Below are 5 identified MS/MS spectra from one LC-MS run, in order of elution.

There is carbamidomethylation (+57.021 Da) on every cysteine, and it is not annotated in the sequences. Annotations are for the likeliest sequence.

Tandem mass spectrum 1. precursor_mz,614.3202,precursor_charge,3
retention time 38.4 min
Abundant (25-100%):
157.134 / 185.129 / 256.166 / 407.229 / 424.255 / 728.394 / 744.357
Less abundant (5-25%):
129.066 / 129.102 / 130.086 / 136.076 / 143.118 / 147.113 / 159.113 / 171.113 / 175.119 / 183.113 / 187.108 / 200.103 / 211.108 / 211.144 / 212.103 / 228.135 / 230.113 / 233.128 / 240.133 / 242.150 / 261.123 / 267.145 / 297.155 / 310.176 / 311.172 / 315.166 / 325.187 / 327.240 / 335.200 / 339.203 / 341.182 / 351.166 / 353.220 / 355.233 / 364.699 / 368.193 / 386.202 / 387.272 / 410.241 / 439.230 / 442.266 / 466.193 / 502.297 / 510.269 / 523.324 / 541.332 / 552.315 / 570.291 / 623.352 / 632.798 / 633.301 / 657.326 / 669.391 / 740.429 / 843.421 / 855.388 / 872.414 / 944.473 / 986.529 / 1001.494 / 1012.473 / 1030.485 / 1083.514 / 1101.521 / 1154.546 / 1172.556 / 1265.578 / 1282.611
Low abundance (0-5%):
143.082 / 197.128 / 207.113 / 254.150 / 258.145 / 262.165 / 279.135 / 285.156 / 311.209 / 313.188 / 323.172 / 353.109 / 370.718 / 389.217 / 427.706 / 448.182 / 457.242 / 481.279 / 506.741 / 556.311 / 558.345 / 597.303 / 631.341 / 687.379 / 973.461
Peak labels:
129.07  internal AG
129.10  y1-18
130.09  y1-17
136.08  imm. Y
143.08  internal AA
143.12  internal AV-28
147.11  y1
157.13  a2
159.11  internal VS-28
171.11  internal AV
185.13  b2
187.11  internal VS
200.10  internal QA
212.10  internal TQ-18
228.14  internal VQ
230.11  internal TQ
233.13  internal YP-28
240.13  internal AVS-18
242.15  internal AAV
256.17  b3
258.15  internal AVS
261.12  internal YP
297.16  internal SVQ-18
310.18  y2
315.17  internal SVQ
327.24  a4
355.23  b4
386.20  internal SVQA
389.22  y3-18
407.23  y3
424.26  b5-18
427.71  y7-18^2
442.27  b5
466.19  internal QSSY
506.74  y9-18^2
523.32  b6-18
541.33  b6
570.29  y4
657.33  y5
669.39  b7
740.43  b8
744.36  y6
855.39  y7-17
872.41  y7
973.46  y8
1012.47  y9-18
1030.49  y9
1083.51  y10-18
1101.52  y10
1154.55  y11-18
1172.56  y11
1282.61  y12-18
ID: IAAVSVQAAGTQSSYPYK
Confidence in the match: 0.99

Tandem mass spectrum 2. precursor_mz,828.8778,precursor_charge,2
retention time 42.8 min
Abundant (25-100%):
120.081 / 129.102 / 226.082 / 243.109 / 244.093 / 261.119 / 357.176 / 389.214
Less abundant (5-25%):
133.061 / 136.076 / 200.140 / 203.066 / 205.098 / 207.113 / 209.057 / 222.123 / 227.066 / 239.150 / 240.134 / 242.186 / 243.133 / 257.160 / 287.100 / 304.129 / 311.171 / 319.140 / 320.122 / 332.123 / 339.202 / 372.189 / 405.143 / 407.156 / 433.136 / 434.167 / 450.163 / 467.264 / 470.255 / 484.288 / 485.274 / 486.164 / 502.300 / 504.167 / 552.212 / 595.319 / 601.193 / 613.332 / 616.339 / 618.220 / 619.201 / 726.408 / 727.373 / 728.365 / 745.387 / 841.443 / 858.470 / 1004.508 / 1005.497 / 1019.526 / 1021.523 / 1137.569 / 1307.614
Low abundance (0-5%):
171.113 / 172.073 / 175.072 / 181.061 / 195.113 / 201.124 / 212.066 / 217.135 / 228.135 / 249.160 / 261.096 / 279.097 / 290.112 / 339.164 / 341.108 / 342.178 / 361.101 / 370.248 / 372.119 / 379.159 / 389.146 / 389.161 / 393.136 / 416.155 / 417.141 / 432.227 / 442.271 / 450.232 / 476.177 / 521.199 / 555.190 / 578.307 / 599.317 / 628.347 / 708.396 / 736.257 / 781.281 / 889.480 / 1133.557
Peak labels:
120.08  imm. F
133.06  y1
136.08  imm. Y
172.07  internal GN
175.07  a2
200.14  internal NL-28
203.07  b2
205.10  internal FG
228.14  internal NL
242.19  internal LK
243.11  y2-18
243.13  internal IE
244.09  y2-17
257.16  internal KQ
261.12  y2
279.10  internal DY
287.10  internal GND
319.14  internal FGN
332.12  b3-18
339.16  internal IEN-18
357.18  internal IEN
370.25  internal LKQ
372.19  y3-17
379.16  a4
389.15  b4-18
389.21  y3
407.16  b4
434.17  internal FGND
450.16  internal GNDY
484.29  y4-18
485.27  y4-17
502.30  y4
504.17  b5-17
521.20  b5
599.32  y5-17
616.34  y5
618.22  b6-18
619.20  b6-17
727.37  y6-18
728.37  y6-17
745.39  y6
781.28  b7-18
841.44  y7-17
858.47  y7
1004.51  y8-17
1021.52  y8
1307.61  y11
ID: DSFGNDYIENLKQN
Confidence in the match: 0.99

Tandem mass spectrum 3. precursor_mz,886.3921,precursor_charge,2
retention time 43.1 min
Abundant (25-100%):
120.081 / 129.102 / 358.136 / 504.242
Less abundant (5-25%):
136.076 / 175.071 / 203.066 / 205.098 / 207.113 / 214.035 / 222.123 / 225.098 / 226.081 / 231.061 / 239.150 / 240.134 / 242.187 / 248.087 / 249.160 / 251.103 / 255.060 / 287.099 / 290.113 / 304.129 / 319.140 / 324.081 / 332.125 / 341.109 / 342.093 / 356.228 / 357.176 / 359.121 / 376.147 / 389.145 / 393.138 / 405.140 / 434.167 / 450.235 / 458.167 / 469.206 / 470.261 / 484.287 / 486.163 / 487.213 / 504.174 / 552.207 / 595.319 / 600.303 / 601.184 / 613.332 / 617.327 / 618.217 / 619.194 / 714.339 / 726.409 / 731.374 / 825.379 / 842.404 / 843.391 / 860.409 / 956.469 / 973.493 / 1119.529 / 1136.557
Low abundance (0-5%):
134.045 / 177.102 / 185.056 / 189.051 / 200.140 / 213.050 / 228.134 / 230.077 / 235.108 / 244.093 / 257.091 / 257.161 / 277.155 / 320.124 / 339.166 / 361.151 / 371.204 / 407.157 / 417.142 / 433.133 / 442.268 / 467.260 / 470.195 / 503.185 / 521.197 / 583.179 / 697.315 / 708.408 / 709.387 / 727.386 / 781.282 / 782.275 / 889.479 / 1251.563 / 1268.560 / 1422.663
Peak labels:
120.08  imm. F
134.05  y1
136.08  imm. Y
175.07  a2
177.10  internal FG-28
185.06  b2-18
200.14  internal NL-28
203.07  b2
205.10  internal FG
207.11  internal SF-28
226.08  internal EN-18
228.13  internal NL
230.08  y2-18
231.06  y2-17
235.11  internal SF
242.19  internal LK
244.09  internal EN
248.09  y2
249.16  internal YI-28
257.16  internal KQ
277.16  internal YI
287.10  internal GND
319.14  internal FGN
332.13  b3-18
339.17  internal IEN-18
356.23  internal NLK
357.18  internal IEN
358.14  y3-18
359.12  y3-17
371.20  internal KQN
376.15  y3
389.15  b4-18
393.14  internal NDY
407.16  b4
434.17  internal FGND
470.26  internal IENL
484.29  internal NLKQ
487.21  y4-17
503.19  b5-18
504.17  b5-17
504.24  y4
521.20  b5
600.30  y5-17
617.33  y5
618.22  b6-18
619.19  b6-17
714.34  y6-17
731.37  y6
781.28  b7-18
782.28  b7-17
842.40  y7-18
843.39  y7-17
860.41  y7
956.47  y8-17
973.49  y8
1119.53  y9-17
1136.56  y9
1251.56  y10
1268.56  b11
1422.66  y12
ID: DSFGNDYIENLKQND
Confidence in the match: 0.99

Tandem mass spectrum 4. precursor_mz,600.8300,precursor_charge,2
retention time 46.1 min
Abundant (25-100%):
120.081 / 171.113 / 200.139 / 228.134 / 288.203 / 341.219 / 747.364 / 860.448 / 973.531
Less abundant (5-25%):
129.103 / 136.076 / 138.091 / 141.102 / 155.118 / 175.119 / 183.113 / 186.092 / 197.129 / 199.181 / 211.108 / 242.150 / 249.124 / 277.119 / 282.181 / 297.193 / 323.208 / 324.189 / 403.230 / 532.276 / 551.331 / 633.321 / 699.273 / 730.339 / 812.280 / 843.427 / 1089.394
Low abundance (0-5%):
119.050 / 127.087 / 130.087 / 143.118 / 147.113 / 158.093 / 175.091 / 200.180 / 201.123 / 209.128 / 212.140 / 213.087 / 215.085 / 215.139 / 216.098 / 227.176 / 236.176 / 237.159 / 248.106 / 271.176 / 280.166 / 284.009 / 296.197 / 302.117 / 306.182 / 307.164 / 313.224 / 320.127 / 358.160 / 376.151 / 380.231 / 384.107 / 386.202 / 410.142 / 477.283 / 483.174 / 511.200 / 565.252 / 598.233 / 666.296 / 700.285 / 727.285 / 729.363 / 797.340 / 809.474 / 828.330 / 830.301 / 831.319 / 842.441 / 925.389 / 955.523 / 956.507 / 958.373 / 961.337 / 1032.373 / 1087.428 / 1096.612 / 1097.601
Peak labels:
158.09  y1-17
175.12  y1
199.18  internal LL-28
200.14  a2
211.11  b2-17
216.10  internal NT
227.18  internal LL
228.13  b2
271.18  y2-17
288.20  y2
313.22  a3
323.21  b3-18
324.19  b3-17
341.22  b3
358.16  internal EDL
386.20  y3-17
403.23  y3
532.28  y4
633.32  y5
730.34  y6-17
747.36  y6
842.44  y7-18
843.43  y7-17
860.45  y7
955.52  y8-18
956.51  y8-17
973.53  y8
ID: NLLLNTEDLR
Confidence in the match: 0.90

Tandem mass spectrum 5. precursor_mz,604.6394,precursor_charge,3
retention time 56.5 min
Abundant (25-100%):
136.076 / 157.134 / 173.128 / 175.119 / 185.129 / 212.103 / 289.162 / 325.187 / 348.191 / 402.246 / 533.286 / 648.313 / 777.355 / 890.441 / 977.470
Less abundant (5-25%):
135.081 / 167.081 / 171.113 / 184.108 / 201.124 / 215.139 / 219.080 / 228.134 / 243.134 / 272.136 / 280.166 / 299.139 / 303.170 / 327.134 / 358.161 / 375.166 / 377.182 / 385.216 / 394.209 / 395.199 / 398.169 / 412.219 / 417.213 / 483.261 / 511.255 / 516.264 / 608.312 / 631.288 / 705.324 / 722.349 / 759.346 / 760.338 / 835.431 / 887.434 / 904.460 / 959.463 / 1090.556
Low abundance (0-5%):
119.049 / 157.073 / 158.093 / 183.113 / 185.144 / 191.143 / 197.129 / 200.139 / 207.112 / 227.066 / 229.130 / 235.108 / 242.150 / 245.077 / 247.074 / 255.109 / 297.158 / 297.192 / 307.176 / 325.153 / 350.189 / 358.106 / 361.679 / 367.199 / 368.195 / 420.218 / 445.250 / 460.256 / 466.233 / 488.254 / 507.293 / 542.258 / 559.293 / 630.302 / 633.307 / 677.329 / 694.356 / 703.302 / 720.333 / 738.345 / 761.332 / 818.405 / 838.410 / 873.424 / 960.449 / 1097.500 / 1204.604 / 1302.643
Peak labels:
136.08  imm. Y
157.13  a2
158.09  y1-17
173.13  internal LS-28
175.12  y1
183.11  internal LS-18
184.11  internal PN-28
185.13  b2
200.14  internal NL-28
201.12  internal LS
207.11  internal AY-28
212.10  internal PN
215.14  internal LE-28
219.08  internal DM-28
227.07  internal ED-18
228.13  internal NL
235.11  internal AY
243.13  internal LE
245.08  internal ED
247.07  internal DM
272.14  y2-17
289.16  y2
299.14  internal YY-28
325.19  internal PNL
327.13  internal YY
348.19  b3
358.16  internal LED
375.17  internal YPN
385.22  y3-17
398.17  internal AYY
402.25  y3
412.22  internal PNLS
483.26  a4
488.25  internal YPNL
511.26  b4
516.26  y4-17
533.29  y4
608.31  b5
630.30  y5-18
631.29  y5-17
648.31  y5
694.36  a6
705.32  b6-17
722.35  b6
759.35  y6-18
777.36  y6
818.41  b7-17
835.43  b7
890.44  y7
904.46  b8-18
959.46  y8-18
960.45  y8-17
977.47  y8
1090.56  y9
1204.60  y10
ID: LAYYPNLSLEDMLNR
Confidence in the match: 0.99

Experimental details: The biological material was derived from Homo sapiens. Tandem mass spectra were obtained by HCD.